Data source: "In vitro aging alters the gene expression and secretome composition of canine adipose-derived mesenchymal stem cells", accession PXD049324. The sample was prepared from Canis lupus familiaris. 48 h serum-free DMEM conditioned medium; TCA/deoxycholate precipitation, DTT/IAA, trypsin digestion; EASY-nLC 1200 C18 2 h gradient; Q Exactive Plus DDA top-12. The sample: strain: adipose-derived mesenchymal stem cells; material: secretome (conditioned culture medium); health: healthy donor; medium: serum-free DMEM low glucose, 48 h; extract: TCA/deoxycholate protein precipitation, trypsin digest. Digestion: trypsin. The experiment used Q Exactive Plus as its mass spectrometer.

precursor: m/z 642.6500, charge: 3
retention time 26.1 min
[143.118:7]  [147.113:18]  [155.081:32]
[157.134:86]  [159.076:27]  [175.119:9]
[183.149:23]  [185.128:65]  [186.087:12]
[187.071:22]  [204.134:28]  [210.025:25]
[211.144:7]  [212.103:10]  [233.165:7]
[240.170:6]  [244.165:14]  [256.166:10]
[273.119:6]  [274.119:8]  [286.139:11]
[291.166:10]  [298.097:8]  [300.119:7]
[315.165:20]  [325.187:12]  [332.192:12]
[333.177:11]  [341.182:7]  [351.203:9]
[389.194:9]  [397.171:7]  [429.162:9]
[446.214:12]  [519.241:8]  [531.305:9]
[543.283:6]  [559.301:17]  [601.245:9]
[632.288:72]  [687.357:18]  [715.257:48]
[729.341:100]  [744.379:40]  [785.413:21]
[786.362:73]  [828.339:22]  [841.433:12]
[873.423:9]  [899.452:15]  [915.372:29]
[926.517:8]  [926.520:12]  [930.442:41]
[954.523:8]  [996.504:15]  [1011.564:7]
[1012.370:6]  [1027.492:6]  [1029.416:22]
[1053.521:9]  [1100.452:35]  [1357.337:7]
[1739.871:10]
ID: GEPGPHGIQGPIGPP[Oxidation]GEEGK (0.75)
Neutral mass: 1924.928 Da
Explained peaks:
[143.118:7][n/a]  [147.113:18][y1]  [155.081:32][n/a]
[157.134:86][n/a]  [159.076:27][a2]  [175.119:9][n/a]
[183.149:23][n/a]  [185.128:65][n/a]  [186.087:12][n/a]
[187.071:22][b2]  [204.134:28][y2]  [210.025:25][n/a]
[211.144:7][n/a]  [212.103:10][n/a]  [233.165:7][n/a]
[240.170:6][n/a]  [244.165:14][n/a]  [256.166:10][n/a]
[273.119:6][n/a]  [274.119:8][n/a]  [286.139:11][n/a]
[291.166:10][n/a]  [298.097:8][n/a]  [300.119:7][internal P[Oxidation]GE]
[315.165:20][y3-18]  [325.187:12][internal GPIG]  [332.192:12][n/a]
[333.177:11][y3]  [341.182:7][n/a]  [351.203:9][n/a]
[389.194:9][internal PGPH]  [397.171:7][internal PP[Oxidation]GE]  [429.162:9][internal P[Oxidation]GEE]
[446.214:12][internal PGPHG]  [519.241:8][y5]  [531.305:9][n/a]
[543.283:6][n/a]  [559.301:17][internal PGPHGI]  [601.245:9][n/a]
[632.288:72][n/a]  [687.357:18][n/a]  [715.257:48][n/a]
[729.341:100][y7]  [744.379:40][n/a]  [785.413:21][n/a]
[786.362:73][y8]  [828.339:22][n/a]  [841.433:12][n/a]
[873.423:9][b9]  [899.452:15][y9]  [915.372:29][n/a]
[926.517:8][n/a]  [926.520:12][n/a]  [930.442:41][b10]
[954.523:8][n/a]  [996.504:15][y10]  [1011.564:7][n/a]
[1012.370:6][n/a]  [1027.492:6][b11]  [1029.416:22][n/a]
[1053.521:9][y11]  [1100.452:35][n/a]  [1357.337:7][n/a]
[1739.871:10][y18]